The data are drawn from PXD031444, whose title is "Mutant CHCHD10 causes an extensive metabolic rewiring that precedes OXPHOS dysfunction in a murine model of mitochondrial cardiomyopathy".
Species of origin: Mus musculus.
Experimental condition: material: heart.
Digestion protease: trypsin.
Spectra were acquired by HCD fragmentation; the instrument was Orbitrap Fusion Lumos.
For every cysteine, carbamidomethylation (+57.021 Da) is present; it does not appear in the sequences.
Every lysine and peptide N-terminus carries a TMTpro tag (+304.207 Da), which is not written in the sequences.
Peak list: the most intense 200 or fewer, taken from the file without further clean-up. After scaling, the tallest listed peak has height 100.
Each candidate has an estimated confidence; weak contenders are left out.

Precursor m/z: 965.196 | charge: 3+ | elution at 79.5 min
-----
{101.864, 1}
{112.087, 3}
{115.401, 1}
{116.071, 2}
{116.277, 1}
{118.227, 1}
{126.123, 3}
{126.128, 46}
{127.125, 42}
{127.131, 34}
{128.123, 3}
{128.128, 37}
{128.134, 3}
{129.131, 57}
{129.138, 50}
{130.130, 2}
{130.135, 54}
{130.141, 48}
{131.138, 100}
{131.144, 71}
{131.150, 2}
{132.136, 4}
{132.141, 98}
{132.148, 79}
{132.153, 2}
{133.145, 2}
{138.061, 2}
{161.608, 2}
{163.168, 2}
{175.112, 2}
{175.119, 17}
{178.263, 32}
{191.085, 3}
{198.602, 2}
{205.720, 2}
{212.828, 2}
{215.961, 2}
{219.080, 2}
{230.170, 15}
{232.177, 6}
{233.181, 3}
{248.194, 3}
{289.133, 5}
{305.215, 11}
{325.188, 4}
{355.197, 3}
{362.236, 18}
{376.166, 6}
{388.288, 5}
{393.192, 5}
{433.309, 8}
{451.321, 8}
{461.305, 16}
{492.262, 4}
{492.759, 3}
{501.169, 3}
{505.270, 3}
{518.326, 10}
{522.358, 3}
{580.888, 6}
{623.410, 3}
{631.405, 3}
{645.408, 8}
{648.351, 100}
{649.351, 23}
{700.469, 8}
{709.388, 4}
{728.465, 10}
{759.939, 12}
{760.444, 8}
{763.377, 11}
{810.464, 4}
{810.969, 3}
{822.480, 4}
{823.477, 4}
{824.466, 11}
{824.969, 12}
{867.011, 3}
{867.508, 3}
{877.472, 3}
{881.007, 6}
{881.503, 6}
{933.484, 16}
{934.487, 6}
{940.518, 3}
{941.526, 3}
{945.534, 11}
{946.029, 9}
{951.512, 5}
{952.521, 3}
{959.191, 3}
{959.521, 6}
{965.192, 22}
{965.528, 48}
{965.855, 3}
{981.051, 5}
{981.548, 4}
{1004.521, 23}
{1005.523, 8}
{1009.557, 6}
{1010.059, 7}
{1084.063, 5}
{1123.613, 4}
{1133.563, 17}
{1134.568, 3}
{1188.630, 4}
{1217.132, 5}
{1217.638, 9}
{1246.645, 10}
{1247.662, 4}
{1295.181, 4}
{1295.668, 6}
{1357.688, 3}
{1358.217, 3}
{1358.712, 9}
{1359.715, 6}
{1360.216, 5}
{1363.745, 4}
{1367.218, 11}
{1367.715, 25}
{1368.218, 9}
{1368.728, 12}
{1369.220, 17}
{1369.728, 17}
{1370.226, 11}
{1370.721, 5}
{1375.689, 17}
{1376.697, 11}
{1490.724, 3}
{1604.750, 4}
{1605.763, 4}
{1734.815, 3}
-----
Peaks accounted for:
imm(R-NH3)	112.087
reporter ion	126.123
reporter ion	126.128
reporter ion	127.125
reporter ion	127.131
reporter ion	128.123
reporter ion	128.128
reporter ion	128.134
reporter ion	129.131
reporter ion	129.138
reporter ion	130.130
reporter ion	130.135
reporter ion	130.141
reporter ion	131.138
reporter ion	131.144
reporter ion	131.150
reporter ion	132.136
reporter ion	132.141
reporter ion	132.148
reporter ion	132.153
reporter ion	133.145
y1	175.119
internal SM-CO	191.085
internal SM	219.080
y2-NH3	289.133
whole tag	305.215
b1	362.236
y3-NH3	376.166
y3	393.192
a2	433.309
b2	461.305
y4	492.262
b3	518.326
b6^2+	580.888
b7^2+	645.408
y6	648.351
y6 13C	649.351
a5	700.469
b5	728.465
b9^2+	759.939
b9^2+ 13C	760.444
y7	763.377
b10^2+	824.466
b10^2+ 13C	824.969
b11^2+	881.007
b11^2+ 13C	881.503
y9	933.484
y9 13C	934.487
b12^2+	945.534
b12^2+ 13C	946.029
parent-H2O^3+	959.191
parent-NH3^3+	959.521
parent^3+	965.192
parent^3+ 13C	965.528
parent^3+ 13C2	965.855
b13^2+	981.051
b13^2+ 13C	981.548
y10	1004.521
y10 13C	1005.523
b14^2+	1009.557
b14^2+ 13C	1010.059
b16^2+	1123.613
y11	1133.563
y11 13C	1134.568
y19^2+	1188.630
y20^2+	1217.132
y20^2+ 13C	1217.638
y12	1246.645
y13-H2O	1357.688
y13	1375.689
y13 13C	1376.697
y14	1490.724
y15	1604.750
y15 13C	1605.763
Call: GVGPIKENDEIEAGIDGVVSMR
Est. probability: 99%
PTMs: only the fixed ones | Formula: C112[13C]14H211N29[15N]4O41S | Theoretical neutral mass: 2892.5512 Da | From protein: Oxaloacetate tautomerase FAHD1, mitochondrial (Fahd1, Q8R0F8)